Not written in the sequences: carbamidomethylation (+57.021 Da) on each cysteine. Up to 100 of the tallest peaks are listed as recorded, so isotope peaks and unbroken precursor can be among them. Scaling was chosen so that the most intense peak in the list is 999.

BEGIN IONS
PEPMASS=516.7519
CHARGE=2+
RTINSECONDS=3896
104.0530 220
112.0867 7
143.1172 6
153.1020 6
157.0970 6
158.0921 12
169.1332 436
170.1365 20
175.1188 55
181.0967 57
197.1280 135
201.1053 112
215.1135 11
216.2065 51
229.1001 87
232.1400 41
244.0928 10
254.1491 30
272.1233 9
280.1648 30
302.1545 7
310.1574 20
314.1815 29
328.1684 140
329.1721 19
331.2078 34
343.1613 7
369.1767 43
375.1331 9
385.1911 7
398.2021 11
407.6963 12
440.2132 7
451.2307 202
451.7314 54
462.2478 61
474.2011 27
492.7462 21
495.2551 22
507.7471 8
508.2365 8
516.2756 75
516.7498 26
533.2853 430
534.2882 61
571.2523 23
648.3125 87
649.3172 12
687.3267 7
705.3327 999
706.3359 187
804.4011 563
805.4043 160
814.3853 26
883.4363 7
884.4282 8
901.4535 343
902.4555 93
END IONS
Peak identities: 175.1188 y1 +R, 232.1400 y2 +G, 331.2078 y3 +V, 462.2478 y4 +M, 533.2853 y5 +A, 648.3125 y6 +D, 705.3327 y7 +G, 804.4011 y8 +V, 901.4535 y9 +P, 451.2307 y9++, 229.1001 b2 +MP, 328.1684 b3 +V, 385.1911 b4 +G, 571.2523 b6 +DA, 158.0921 y1-NH3, 215.1135 y2-NH3, 314.1815 y3-NH3, 687.3267 y7-H2O, 883.4363 y9-H2O, 884.4282 y9-NH3, 310.1574 b3-H2O, 201.1053 a2, 507.7471 prec-H2O++, 508.2365 prec-NH3++, 516.7498 prec++, 157.0970 int. VG, 169.1332 int. PV-CO, 197.1280 int. PV, 244.0928 int. GDA, 254.1491 int. PVG, 272.1233 int. VGD, 302.1545 int. AMV, 343.1613 int. VGDA, 369.1767 int. PVGD, 375.1331 int. GDAM, 440.2132 int. PVGDA, 104.0530 immonium M, 112.0867 immonium R-NH3, 170.1365 int. PV-CO iso1, 329.1721 b3 iso1, 451.7314 y9++ iso1, 534.2882 y5 iso1, 649.3172 y6 iso1, 706.3359 y7 iso1, 805.4043 y8 iso1, 902.4555 y9 iso1
Top hit: MPVGDAMVGR [high, 99%]
Modified residues: none
Intensity explained: 93%
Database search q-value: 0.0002

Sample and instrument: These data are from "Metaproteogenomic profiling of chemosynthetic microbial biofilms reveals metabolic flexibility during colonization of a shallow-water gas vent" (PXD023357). Sample details: organism: microbial mat metagenome (Epsilon- and Gammaproteobacteria); material: filamentous microbial biofilm; setting: shallow-water marine gas vent, about 3 m depth; extract: total protein, Laemmli buffer and urea, in-gel trypsin digest; method: label-free nanoLC-MS/MS, C18, Q Exactive HF, data-dependent acquisition. Protease used: trypsin.